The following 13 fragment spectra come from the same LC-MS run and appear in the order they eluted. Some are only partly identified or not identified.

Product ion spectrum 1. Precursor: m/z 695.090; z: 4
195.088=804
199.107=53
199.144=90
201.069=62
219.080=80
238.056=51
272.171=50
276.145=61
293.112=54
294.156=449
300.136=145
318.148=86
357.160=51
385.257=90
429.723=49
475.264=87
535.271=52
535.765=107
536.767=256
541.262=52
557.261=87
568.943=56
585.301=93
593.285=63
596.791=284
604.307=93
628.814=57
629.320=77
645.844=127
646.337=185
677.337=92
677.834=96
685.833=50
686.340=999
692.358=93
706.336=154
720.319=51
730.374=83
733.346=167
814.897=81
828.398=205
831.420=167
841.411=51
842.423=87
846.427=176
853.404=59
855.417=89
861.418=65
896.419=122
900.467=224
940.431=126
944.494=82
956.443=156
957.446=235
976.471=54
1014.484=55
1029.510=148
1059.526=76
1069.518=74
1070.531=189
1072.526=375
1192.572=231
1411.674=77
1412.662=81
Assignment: GHVPVC(+57.02)VHVYPDKTDPELEEAQTR with an M+1 precursor (prob. 90%)
Matched peaks:
195.088=804 b2
199.107=53 ?
199.144=90 ?
201.069=62 ?
219.080=80 ?
238.056=51 ?
272.171=50 ?
276.145=61 b3-H2O
293.112=54 ?
294.156=449 b3
300.136=145 ?
318.148=86 ?
357.160=51 PVC(+57.02) internal
385.257=90 ?
429.723=49 ?
475.264=87 y4
535.271=52 ?
535.765=107 ?
536.767=256 y9²⁺
541.262=52 ?
557.261=87 ?
568.943=56 b15³⁺
585.301=93 ?
593.285=63 PVC(+57.02)VH internal
596.791=284 ?
604.307=93 y5
628.814=57 ?
629.320=77 ?
645.844=127 ?
646.337=185 ?
677.337=92 ?
677.834=96 ?
685.833=50 ?
686.340=999 ?
692.358=93 PVC(+57.02)VHV internal
706.336=154 ?
720.319=51 ?
730.374=83 ?
733.346=167 y6
814.897=81 y14²⁺
828.398=205 y21³⁺
831.420=167 ?
841.411=51 ?
842.423=87 ?
846.427=176 y7
853.404=59 ?
855.417=89 ?
861.418=65 y22³⁺
896.419=122 y15²⁺
900.467=224 ?
940.431=126 ?
944.494=82 ?
956.443=156 ?
957.446=235 ?
976.471=54 ?
1014.484=55 y17²⁺
1029.510=148 ?
1059.526=76 ?
1069.518=74 ?
1070.531=189 ?
1072.526=375 y9
1192.572=231 ?
1411.674=77 ?
1412.662=81 ?

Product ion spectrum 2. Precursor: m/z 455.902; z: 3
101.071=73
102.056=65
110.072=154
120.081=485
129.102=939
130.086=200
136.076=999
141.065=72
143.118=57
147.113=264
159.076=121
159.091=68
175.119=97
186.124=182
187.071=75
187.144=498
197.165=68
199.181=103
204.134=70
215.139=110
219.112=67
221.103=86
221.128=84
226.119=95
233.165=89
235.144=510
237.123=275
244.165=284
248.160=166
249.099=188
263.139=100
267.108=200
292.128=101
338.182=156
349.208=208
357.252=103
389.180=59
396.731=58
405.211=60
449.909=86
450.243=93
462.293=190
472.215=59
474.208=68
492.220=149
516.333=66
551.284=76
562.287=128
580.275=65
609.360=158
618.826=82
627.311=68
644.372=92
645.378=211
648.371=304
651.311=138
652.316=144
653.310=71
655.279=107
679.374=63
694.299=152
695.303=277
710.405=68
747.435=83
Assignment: EHPGAYTFLTTK with an M+1 precursor (prob. 99%)
Matched peaks:
101.071=73 ?
102.056=65 a1
110.072=154 imm. H
120.081=485 imm. F
129.102=939 y1-H2O
130.086=200 y1-NH3
136.076=999 imm. Y
141.065=72 ?
143.118=57 ?
147.113=264 y1
159.076=121 ?
159.091=68 ?
175.119=97 ?
186.124=182 ?
187.071=75 ?
187.144=498 ?
197.165=68 ?
199.181=103 ?
204.134=70 ?
215.139=110 ?
219.112=67 ?
221.103=86 ?
221.128=84 ?
226.119=95 PGA internal
233.165=89 ?
235.144=510 ?
237.123=275 ?
244.165=284 ?
248.160=166 y2
249.099=188 b2-H2O
263.139=100 ?
267.108=200 b2
292.128=101 GAY internal
338.182=156 ?
349.208=208 y3
357.252=103 ?
389.180=59 PGAY internal
396.731=58 ?
405.211=60 ?
449.909=86 ?
450.243=93 ?
462.293=190 y4
472.215=59 ?
474.208=68 b5-H2O
492.220=149 b5
516.333=66 ?
551.284=76 ?
562.287=128 ?
580.275=65 ?
609.360=158 y5
618.826=82 ?
627.311=68 ?
644.372=92 ?
645.378=211 ?
648.371=304 ?
651.311=138 ?
652.316=144 ?
653.310=71 ?
655.279=107 b6
679.374=63 ?
694.299=152 ?
695.303=277 ?
710.405=68 y6
747.435=83 ?

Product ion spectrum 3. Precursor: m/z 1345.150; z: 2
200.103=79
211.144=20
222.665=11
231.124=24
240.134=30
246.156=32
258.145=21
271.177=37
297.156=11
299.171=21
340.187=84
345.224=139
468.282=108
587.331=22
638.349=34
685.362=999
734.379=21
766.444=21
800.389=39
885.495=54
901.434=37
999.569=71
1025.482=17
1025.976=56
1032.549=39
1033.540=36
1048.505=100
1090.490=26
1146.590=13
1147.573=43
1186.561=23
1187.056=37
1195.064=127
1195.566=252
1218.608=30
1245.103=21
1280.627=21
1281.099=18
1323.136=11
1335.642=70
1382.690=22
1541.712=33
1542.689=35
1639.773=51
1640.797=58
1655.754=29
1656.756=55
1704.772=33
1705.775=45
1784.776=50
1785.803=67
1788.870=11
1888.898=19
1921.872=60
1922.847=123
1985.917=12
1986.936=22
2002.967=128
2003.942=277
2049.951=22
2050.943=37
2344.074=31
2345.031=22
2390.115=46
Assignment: GAAVPLEKHEN(+0.98)C(+57.02)YAVFTDPQDVAR with an M+1 precursor (prob. 65%); alternatively GAAVPLEKHENC(+57.02)YAVFTDPQDVAR with an M+2 precursor (prob. 25%)
The extra dalton could be deamidation or an isotope peak.
Matched peaks (first sequence):
200.103=79 b3
211.144=20 PL internal
222.665=11 ?
231.124=24 ?
240.134=30 EK-H2O internal
246.156=32 y2
258.145=21 EK internal
271.177=37 a4
297.156=11 ?
299.171=21 b4
340.187=84 PLE internal
345.224=139 y3
468.282=108 PLEK internal
587.331=22 ?
638.349=34 b7
685.362=999 y6
734.379=21 ?
766.444=21 b8
800.389=39 y7
885.495=54 b9-H2O
901.434=37 y8
999.569=71 ?
1025.482=17 ?
1025.976=56 y17²⁺
1032.549=39 b10
1033.540=36 ?
1048.505=100 y9
1090.490=26 y18²⁺
1146.590=13 ?
1147.573=43 b11
1186.561=23 y20-H2O²⁺
1187.056=37 y20-NH3²⁺
1195.064=127 ?
1195.566=252 y20²⁺
1218.608=30 y11
1245.103=21 y21²⁺
1280.627=21 y22²⁺
1281.099=18 ?
1323.136=11 ?
1335.642=70 precursor-H2O²⁺
1382.690=22 ?
1541.712=33 b14
1542.689=35 ?
1639.773=51 ?
1640.797=58 b15
1655.754=29 ?
1656.756=55 y14
1704.772=33 ?
1705.775=45 ?
1784.776=50 ?
1785.803=67 y15
1788.870=11 ?
1888.898=19 b17
1921.872=60 ?
1922.847=123 y16
1985.917=12 b18-H2O
1986.936=22 b18-H2O+i
2002.967=128 ?
2003.942=277 b18
2049.951=22 ?
2050.943=37 y17
2344.074=31 b21
2345.031=22 ?
2390.115=46 y20

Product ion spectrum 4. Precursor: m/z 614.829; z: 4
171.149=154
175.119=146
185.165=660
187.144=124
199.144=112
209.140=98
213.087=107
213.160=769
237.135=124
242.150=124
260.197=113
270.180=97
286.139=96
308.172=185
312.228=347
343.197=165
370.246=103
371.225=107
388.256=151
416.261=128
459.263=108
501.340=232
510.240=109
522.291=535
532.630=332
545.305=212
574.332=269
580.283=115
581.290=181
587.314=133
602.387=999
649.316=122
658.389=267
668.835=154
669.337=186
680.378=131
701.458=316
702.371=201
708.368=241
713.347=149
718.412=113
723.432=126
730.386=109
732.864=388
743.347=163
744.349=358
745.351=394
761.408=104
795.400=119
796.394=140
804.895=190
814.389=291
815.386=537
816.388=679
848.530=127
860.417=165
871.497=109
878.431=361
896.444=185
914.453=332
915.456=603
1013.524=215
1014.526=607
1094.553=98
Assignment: SEVH(+57.02)VVSTPTKDAAEFVTIQLK (prob. 35%); alternatively (+57.02)-SEVHVVSTPTKDAAEFVTIQLK (prob. 30%); alternatively SE(+57.02)VHVVSTPTKDAAEFVTIQLK (prob. 5%)
The peaks do not settle the modification site.
Matched peaks (first sequence):
171.149=154 ?
175.119=146 ?
185.165=660 ?
187.144=124 ?
199.144=112 ?
209.140=98 ?
213.087=107 ?
213.160=769 ?
237.135=124 ?
242.150=124 ?
260.197=113 y2
270.180=97 ?
286.139=96 STP internal
308.172=185 ?
312.228=347 ?
343.197=165 TIQ internal
370.246=103 y3-H2O
371.225=107 y3-NH3
388.256=151 y3
416.261=128 ?
459.263=108 ?
501.340=232 y4
510.240=109 ?
522.291=535 ?
532.630=332 ?
545.305=212 ?
574.332=269 ?
580.283=115 ?
581.290=181 ?
587.314=133 ?
602.387=999 y5
649.316=122 ?
658.389=267 ?
668.835=154 ?
669.337=186 b12²⁺
680.378=131 ?
701.458=316 y6
702.371=201 ?
708.368=241 b6
713.347=149 ?
718.412=113 ?
723.432=126 ?
730.386=109 ?
732.864=388 ?
743.347=163 ?
744.349=358 ?
745.351=394 ?
761.408=104 ?
795.400=119 b7
796.394=140 ?
804.895=190 b15²⁺
814.389=291 ?
815.386=537 ?
816.388=679 ?
848.530=127 y7
860.417=165 ?
871.497=109 ?
878.431=361 b16²⁺
896.444=185 b8
914.453=332 ?
915.456=603 ?
1013.524=215 ?
1014.526=607 ?
1094.553=98 b10

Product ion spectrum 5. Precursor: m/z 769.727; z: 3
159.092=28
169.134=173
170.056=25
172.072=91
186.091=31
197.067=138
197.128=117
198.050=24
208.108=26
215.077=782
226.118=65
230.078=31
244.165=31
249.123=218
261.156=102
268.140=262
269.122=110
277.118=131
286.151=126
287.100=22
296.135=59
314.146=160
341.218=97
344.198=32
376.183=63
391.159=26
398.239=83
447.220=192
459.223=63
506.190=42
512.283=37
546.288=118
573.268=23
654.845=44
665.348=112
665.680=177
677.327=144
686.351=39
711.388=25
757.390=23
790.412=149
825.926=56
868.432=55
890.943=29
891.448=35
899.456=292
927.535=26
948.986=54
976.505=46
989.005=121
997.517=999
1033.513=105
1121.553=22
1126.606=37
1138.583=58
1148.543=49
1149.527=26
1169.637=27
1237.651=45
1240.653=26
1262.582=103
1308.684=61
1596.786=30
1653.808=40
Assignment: (+43.01)-NGVPVFDNLAVNRPC(+57.02)VNGPPK (prob. 85%)
Matched peaks:
159.092=28 ?
169.134=173 VP-CO internal
170.056=25 ?
172.072=91 NG internal
186.091=31 ?
197.067=138 b2-H2O
197.128=117 VP internal
198.050=24 b2-NH3
208.108=26 ?
215.077=782 b2
226.118=65 ?
230.078=31 DN internal
244.165=31 y2
249.123=218 ?
261.156=102 ?
268.140=262 ?
269.122=110 NGP internal
277.118=131 ?
286.151=126 a3
287.100=22 ?
296.135=59 b3-H2O
314.146=160 b3
341.218=97 y3
344.198=32 PVF internal
376.183=63 ?
391.159=26 ?
398.239=83 y4
447.220=192 ?
459.223=63 PVFD internal
506.190=42 ?
512.283=37 y5
546.288=118 ?
573.268=23 PVFDN internal
654.845=44 y12²⁺
665.348=112 y18³⁺
665.680=177 y18³⁺+i
677.327=144 ?
686.351=39 PVFDNL internal
711.388=25 y13²⁺
757.390=23 ?
790.412=149 ?
825.926=56 y15²⁺
868.432=55 y8
890.943=29 y16-NH3²⁺
891.448=35 y16-NH3²⁺+i
899.456=292 y16²⁺
927.535=26 ?
948.986=54 y17²⁺
976.505=46 ?
989.005=121 y18-NH3²⁺
997.517=999 y18²⁺
1033.513=105 ?
1121.553=22 y10-NH3
1126.606=37 ?
1138.583=58 y10
1148.543=49 ?
1149.527=26 ?
1169.637=27 ?
1237.651=45 y11
1240.653=26 ?
1262.582=103 ?
1308.684=61 y12
1596.786=30 ?
1653.808=40 ?

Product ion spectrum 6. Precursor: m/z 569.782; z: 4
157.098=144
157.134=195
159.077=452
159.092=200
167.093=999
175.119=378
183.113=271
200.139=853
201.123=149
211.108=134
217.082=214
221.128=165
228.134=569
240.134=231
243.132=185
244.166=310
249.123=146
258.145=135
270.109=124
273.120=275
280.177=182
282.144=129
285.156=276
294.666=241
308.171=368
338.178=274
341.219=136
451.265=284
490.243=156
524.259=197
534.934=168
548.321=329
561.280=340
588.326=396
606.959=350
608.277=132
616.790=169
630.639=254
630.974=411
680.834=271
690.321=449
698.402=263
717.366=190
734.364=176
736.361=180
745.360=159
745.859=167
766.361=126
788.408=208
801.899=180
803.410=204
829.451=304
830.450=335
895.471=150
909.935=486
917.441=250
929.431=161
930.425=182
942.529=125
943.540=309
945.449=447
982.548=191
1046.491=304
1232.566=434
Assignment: SANLASELEKWEEAEHLYR with an M+1 precursor (prob. 99%)
Matched peaks:
157.098=144 ?
157.134=195 ?
159.077=452 b2
159.092=200 imm. W
167.093=999 ?
175.119=378 y1
183.113=271 ?
200.139=853 ?
201.123=149 ?
211.108=134 ?
217.082=214 ?
221.128=165 ?
228.134=569 ?
240.134=231 ?
243.132=185 ?
244.166=310 ?
249.123=146 ?
258.145=135 ?
270.109=124 ?
273.120=275 b3
280.177=182 ?
282.144=129 ?
285.156=276 ?
294.666=241 y4²⁺
308.171=368 ?
338.178=274 y2
341.219=136 ?
451.265=284 y3
490.243=156 ?
524.259=197 ?
534.934=168 y12³⁺
548.321=329 ?
561.280=340 ?
588.326=396 y4
606.959=350 y14³⁺
608.277=132 y9-NH3²⁺
616.790=169 y9²⁺
630.639=254 y15³⁺
630.974=411 y15³⁺+i
680.834=271 y10²⁺
690.321=449 ?
698.402=263 ?
717.366=190 y5
734.364=176 ?
736.361=180 y11-H2O²⁺
745.360=159 y11²⁺
745.859=167 y11²⁺+i
766.361=126 ?
788.408=208 y6
801.899=180 y12²⁺
803.410=204 ?
829.451=304 ?
830.450=335 ?
895.471=150 ?
909.935=486 y14²⁺
917.441=250 y7
929.431=161 ?
930.425=182 ?
942.529=125 ?
943.540=309 ?
945.449=447 y15²⁺
982.548=191 ?
1046.491=304 y8
1232.566=434 y9

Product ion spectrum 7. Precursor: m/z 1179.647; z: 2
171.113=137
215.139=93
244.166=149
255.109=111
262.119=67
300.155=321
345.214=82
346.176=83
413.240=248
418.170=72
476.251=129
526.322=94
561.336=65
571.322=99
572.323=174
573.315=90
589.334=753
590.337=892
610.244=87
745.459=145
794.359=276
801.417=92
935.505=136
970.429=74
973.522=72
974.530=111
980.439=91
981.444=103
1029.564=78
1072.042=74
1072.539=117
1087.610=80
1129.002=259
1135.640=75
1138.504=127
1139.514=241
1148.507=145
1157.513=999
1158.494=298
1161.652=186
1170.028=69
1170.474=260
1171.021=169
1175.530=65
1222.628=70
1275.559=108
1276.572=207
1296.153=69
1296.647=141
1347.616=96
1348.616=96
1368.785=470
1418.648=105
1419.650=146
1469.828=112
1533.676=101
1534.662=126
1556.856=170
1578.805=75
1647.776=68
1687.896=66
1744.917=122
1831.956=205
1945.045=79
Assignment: AVEILSGMSTPLALNDRESLLK with an M+1 precursor (prob. 99%)
Matched peaks:
171.113=137 b2
215.139=93 ?
244.166=149 ?
255.109=111 ?
262.119=67 ?
300.155=321 b3
345.214=82 ?
346.176=83 ?
413.240=248 b4
418.170=72 ?
476.251=129 ?
526.322=94 b5
561.336=65 ?
571.322=99 ?
572.323=174 y5-NH3
573.315=90 ?
589.334=753 ?
590.337=892 ?
610.244=87 ?
745.459=145 y6
794.359=276 ?
801.417=92 b8
935.505=136 ?
970.429=74 ?
973.522=72 ?
974.530=111 y8
980.439=91 ?
981.444=103 ?
1029.564=78 y19²⁺
1072.042=74 ?
1072.539=117 ?
1087.610=80 y9
1129.002=259 ?
1135.640=75 ?
1138.504=127 ?
1139.514=241 ?
1148.507=145 ?
1157.513=999 ?
1158.494=298 ?
1161.652=186 ?
1170.028=69 ?
1170.474=260 ?
1171.021=169 ?
1175.530=65 ?
1222.628=70 ?
1275.559=108 ?
1276.572=207 ?
1296.153=69 ?
1296.647=141 ?
1347.616=96 ?
1348.616=96 ?
1368.785=470 y12
1418.648=105 ?
1419.650=146 ?
1469.828=112 y13
1533.676=101 ?
1534.662=126 ?
1556.856=170 y14
1578.805=75 ?
1647.776=68 ?
1687.896=66 y15
1744.917=122 y16
1831.956=205 y17
1945.045=79 y18

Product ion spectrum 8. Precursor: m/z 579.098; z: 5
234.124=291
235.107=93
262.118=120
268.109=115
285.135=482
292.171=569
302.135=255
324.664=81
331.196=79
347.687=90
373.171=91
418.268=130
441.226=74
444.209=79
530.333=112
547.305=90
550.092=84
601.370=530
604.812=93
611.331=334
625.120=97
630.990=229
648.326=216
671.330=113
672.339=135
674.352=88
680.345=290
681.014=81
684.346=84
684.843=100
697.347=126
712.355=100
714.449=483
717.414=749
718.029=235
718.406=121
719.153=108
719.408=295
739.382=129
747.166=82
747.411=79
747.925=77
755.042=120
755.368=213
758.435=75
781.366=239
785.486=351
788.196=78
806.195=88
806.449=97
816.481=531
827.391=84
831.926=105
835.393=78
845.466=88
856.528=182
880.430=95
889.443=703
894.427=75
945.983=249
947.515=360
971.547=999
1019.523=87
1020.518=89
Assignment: GVFHGIQNFLDSEKYAHMVGLETGLK with an M+1 precursor (prob. 90%)
Matched peaks:
234.124=291 ?
235.107=93 ?
262.118=120 ?
268.109=115 ?
285.135=482 ?
292.171=569 ?
302.135=255 ?
324.664=81 ?
331.196=79 ?
347.687=90 ?
373.171=91 ?
418.268=130 y4
441.226=74 b4
444.209=79 ?
530.333=112 ?
547.305=90 y5
550.092=84 ?
601.370=530 ?
604.812=93 ?
611.331=334 b6
625.120=97 ?
630.990=229 y17³⁺
648.326=216 ?
671.330=113 ?
672.339=135 ?
674.352=88 ?
680.345=290 ?
681.014=81 ?
684.346=84 ?
684.843=100 ?
697.347=126 ?
712.355=100 ?
714.449=483 ?
717.414=749 y7
718.029=235 y19³⁺
718.406=121 ?
719.153=108 ?
719.408=295 ?
739.382=129 b7
747.166=82 ?
747.411=79 ?
747.925=77 ?
755.042=120 ?
755.368=213 ?
758.435=75 ?
781.366=239 ?
785.486=351 ?
788.196=78 ?
806.195=88 ?
806.449=97 ?
816.481=531 y8
827.391=84 ?
831.926=105 y15²⁺
835.393=78 ?
845.466=88 ?
856.528=182 ?
880.430=95 y16-H2O²⁺
889.443=703 y16²⁺
894.427=75 ?
945.983=249 y17²⁺
947.515=360 y9
971.547=999 ?
1019.523=87 y18²⁺
1020.518=89 ?

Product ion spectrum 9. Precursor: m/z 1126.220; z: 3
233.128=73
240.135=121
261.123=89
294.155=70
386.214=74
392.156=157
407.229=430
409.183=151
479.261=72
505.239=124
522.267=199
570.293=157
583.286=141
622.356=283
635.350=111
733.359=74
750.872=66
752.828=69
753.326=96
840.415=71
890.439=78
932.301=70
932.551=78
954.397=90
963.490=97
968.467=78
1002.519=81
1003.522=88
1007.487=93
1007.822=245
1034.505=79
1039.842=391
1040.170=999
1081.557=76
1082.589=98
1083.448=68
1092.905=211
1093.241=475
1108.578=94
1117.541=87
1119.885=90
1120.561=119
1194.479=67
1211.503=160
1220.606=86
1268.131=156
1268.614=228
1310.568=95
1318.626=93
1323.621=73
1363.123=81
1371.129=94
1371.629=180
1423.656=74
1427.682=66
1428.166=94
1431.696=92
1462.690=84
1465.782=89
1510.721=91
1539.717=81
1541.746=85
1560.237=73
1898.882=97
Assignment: EKPPPYQPPSVWAFGDFGKEDGLVYYPYK with an M+2 precursor (prob. 90%)
Matched peaks:
233.128=73 ?
240.135=121 b2-H2O
261.123=89 ?
294.155=70 ?
386.214=74 ?
392.156=157 ?
407.229=430 y3
409.183=151 ?
479.261=72 ?
505.239=124 ?
522.267=199 ?
570.293=157 y4
583.286=141 ?
622.356=283 ?
635.350=111 ?
733.359=74 y5
750.872=66 ?
752.828=69 ?
753.326=96 ?
840.415=71 b7
890.439=78 b16-NH3²⁺
932.301=70 ?
932.551=78 ?
954.397=90 ?
963.490=97 ?
968.467=78 ?
1002.519=81 y8
1003.522=88 y8+i
1007.487=93 y26³⁺
1007.822=245 y26³⁺+i
1034.505=79 b9
1039.842=391 ?
1040.170=999 ?
1081.557=76 ?
1082.589=98 ?
1083.448=68 ?
1092.905=211 ?
1093.241=475 ?
1108.578=94 ?
1117.541=87 y9
1119.885=90 precursor-NH3³⁺
1120.561=119 b20-H2O²⁺
1194.479=67 ?
1211.503=160 ?
1220.606=86 b11
1268.131=156 y22²⁺
1268.614=228 ?
1310.568=95 ?
1318.626=93 ?
1323.621=73 y23-NH3²⁺
1363.123=81 ?
1371.129=94 ?
1371.629=180 ?
1423.656=74 ?
1427.682=66 ?
1428.166=94 ?
1431.696=92 y12
1462.690=84 ?
1465.782=89 ?
1510.721=91 y26²⁺
1539.717=81 ?
1541.746=85 ?
1560.237=73 ?
1898.882=97 ?

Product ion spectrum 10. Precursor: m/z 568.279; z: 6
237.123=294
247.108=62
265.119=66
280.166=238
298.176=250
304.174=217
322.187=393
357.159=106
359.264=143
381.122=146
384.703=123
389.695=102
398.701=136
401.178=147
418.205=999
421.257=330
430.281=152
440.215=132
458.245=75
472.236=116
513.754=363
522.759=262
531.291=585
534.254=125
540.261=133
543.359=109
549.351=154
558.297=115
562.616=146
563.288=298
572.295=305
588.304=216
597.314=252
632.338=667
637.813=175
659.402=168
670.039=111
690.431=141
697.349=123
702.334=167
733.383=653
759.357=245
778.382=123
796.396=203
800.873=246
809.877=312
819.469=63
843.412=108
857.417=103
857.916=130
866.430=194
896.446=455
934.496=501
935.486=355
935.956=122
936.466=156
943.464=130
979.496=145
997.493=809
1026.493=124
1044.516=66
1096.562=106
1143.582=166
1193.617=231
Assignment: TKHENSVFTVMENTLVGYC(+57.02)PVTYTTLNER with an M+1 precursor (prob. 99%)
Matched peaks:
237.123=294 TY-CO internal
247.108=62 TY-H2O internal
265.119=66 TY internal
280.166=238 PVT-H2O internal
298.176=250 PVT internal
304.174=217 ?
322.187=393 ?
357.159=106 C(+57.02)PV internal
359.264=143 ?
381.122=146 GYC(+57.02) internal
384.703=123 ?
389.695=102 b7-H2O²⁺
398.701=136 b7²⁺
401.178=147 y3-NH3
418.205=999 y3
421.257=330 ?
430.281=152 ?
440.215=132 y7-NH3²⁺
458.245=75 ?
472.236=116 b8²⁺
513.754=363 b9-H2O²⁺
522.759=262 b9²⁺
531.291=585 y4
534.254=125 ?
540.261=133 b14³⁺
543.359=109 ?
549.351=154 ?
558.297=115 ?
562.616=146 ?
563.288=298 b10-H2O²⁺
572.295=305 b10²⁺
588.304=216 y10-H2O²⁺
597.314=252 y10²⁺
632.338=667 y5
637.813=175 b11²⁺
659.402=168 ?
670.039=111 ?
690.431=141 ?
697.349=123 ?
702.334=167 b12²⁺
733.383=653 y6
759.357=245 b13²⁺
778.382=123 b7-H2O
796.396=203 b7
800.873=246 b14-H2O²⁺
809.877=312 b14²⁺
819.469=63 ?
843.412=108 ?
857.417=103 b15-H2O²⁺
857.916=130 b15-NH3²⁺
866.430=194 b15²⁺
896.446=455 y7
934.496=501 ?
935.486=355 ?
935.956=122 b17-NH3²⁺
936.466=156 ?
943.464=130 b8
979.496=145 y8-H2O
997.493=809 y8
1026.493=124 b9-H2O
1044.516=66 b9
1096.562=106 y9
1143.582=166 b10
1193.617=231 y10

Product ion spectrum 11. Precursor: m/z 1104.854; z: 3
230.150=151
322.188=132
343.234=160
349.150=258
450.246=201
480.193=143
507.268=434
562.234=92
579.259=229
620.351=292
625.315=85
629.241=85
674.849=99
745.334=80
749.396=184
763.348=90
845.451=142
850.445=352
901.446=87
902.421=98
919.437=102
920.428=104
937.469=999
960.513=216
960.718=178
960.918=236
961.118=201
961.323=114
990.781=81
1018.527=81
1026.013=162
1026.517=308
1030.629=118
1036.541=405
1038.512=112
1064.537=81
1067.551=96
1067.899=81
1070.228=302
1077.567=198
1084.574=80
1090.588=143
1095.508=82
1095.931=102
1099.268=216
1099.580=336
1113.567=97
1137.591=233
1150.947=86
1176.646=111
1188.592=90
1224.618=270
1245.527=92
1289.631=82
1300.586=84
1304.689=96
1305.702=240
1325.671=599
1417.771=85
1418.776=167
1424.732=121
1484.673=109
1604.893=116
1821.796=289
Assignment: no reliable match

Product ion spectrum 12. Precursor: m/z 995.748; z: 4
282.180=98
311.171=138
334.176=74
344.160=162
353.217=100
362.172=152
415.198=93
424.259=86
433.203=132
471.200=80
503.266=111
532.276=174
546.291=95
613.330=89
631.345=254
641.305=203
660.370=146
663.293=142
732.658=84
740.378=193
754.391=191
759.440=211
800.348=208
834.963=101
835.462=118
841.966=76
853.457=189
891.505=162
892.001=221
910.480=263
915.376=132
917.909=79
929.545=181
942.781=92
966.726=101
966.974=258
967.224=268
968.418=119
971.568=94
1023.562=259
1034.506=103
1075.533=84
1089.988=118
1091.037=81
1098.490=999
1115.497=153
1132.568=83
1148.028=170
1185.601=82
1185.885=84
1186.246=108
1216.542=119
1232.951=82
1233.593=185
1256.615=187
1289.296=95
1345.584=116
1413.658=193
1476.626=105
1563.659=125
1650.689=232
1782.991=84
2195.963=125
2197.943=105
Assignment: IPAAAC(+57.02)GIVGLKPTYGLVPYTAISSMETSLDHC(+57.02)GPMAK with an M+3 precursor (prob. 99%)
Matched peaks:
282.180=98 b3
311.171=138 PAAA internal
334.176=74 YGL internal
344.160=162 PTY-H2O internal
353.217=100 b4
362.172=152 PTY internal
415.198=93 ?
424.259=86 b5
433.203=132 ?
471.200=80 PAAAC(+57.02) internal
503.266=111 y5
532.276=174 PTYGL internal
546.291=95 PYTAI internal
613.330=89 ?
631.345=254 PTYGLV internal
641.305=203 b7
660.370=146 ?
663.293=142 y6
732.658=84 y20³⁺
740.378=193 ?
754.391=191 b8
759.440=211 ?
800.348=208 y7
834.963=101 ?
835.462=118 ?
841.966=76 b17²⁺
853.457=189 b9
891.505=162 b18²⁺
892.001=221 b18²⁺+i
910.480=263 b10
915.376=132 y8
917.909=79 y17²⁺
929.545=181 ?
942.781=92 y26³⁺
966.726=101 y37⁴⁺
966.974=258 y37⁴⁺+i
967.224=268 y37⁴⁺+2i
968.418=119 ?
971.568=94 ?
1023.562=259 b11
1034.506=103 ?
1075.533=84 ?
1089.988=118 ?
1091.037=81 ?
1098.490=999 y20²⁺
1115.497=153 y10
1132.568=83 ?
1148.028=170 y21²⁺
1185.601=82 ?
1185.885=84 ?
1186.246=108 ?
1216.542=119 y11
1232.951=82 ?
1233.593=185 ?
1256.615=187 ?
1289.296=95 ?
1345.584=116 y12
1413.658=193 y26²⁺
1476.626=105 y13
1563.659=125 y14
1650.689=232 y15
1782.991=84 ?
2195.963=125 y20
2197.943=105 ?

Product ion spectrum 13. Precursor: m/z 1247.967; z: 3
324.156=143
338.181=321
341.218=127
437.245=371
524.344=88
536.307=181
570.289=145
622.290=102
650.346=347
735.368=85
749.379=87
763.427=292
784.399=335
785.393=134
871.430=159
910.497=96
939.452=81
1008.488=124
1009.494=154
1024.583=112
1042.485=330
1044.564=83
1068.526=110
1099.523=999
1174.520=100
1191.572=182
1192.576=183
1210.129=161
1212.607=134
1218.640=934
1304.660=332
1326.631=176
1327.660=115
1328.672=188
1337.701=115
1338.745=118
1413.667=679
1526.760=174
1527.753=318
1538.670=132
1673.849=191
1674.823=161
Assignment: VDIQNPVFDYIPPELVNLFISNIGGNSPSYVYR with an M+2 precursor (prob. 85%); alternatively VDIQNPVFDYIPPELVN(+0.98)LFISNIGGNSPSYVYR with an M+1 precursor (prob. 5%)
The extra dalton could be deamidation or an isotope peak.
Matched peaks (first sequence):
324.156=143 PPE internal
338.181=321 y2
341.218=127 ?
437.245=371 y3
524.344=88 ?
536.307=181 PPELV internal
570.289=145 b5
622.290=102 PVFDY internal
650.346=347 ?
735.368=85 PVFDYI internal
749.379=87 b7-NH3
763.427=292 ?
784.399=335 y6
785.393=134 ?
871.430=159 y7
910.497=96 ?
939.452=81 ?
1008.488=124 ?
1009.494=154 ?
1024.583=112 ?
1042.485=330 y9
1044.564=83 ?
1068.526=110 ?
1099.523=999 y10
1174.520=100 b10-NH3
1191.572=182 b10
1192.576=183 b10+i
1210.129=161 y22-NH3²⁺
1212.607=134 y11
1218.640=934 y22²⁺
1304.660=332 b11
1326.631=176 y12
1327.660=115 ?
1328.672=188 ?
1337.701=115 ?
1338.745=118 ?
1413.667=679 y13
1526.760=174 y14
1527.753=318 y14+i
1538.670=132 ?
1673.849=191 y15
1674.823=161 ?

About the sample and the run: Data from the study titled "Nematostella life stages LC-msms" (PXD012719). This one is from Nematostella vectensis. The digestion used trypsin. Spectra from Q Exactive, fragmentation method HCD.